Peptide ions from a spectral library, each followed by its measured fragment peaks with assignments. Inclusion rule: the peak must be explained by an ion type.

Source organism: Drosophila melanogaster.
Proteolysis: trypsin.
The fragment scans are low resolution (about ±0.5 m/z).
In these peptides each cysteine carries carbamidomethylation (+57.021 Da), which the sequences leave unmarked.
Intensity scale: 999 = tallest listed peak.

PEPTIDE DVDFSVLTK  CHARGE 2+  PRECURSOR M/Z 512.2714
187.0 177 a2
215.0 146 b2
248.1 19 y2
330.1 73 b3
361.2 28 y3
460.3 29 y4
477.1 58 b4
503.2 118 precursor-H2O(2+)
547.3 130 y5
564.2 16 b5
645.3 16 b6-H2O
663.3 14 b6
694.4 179 y6
695.4 13 y6 isotope
776.3 38 b7
809.4 999 y7
810.4 64 y7 isotope
877.3 23 b8
Probability: 99%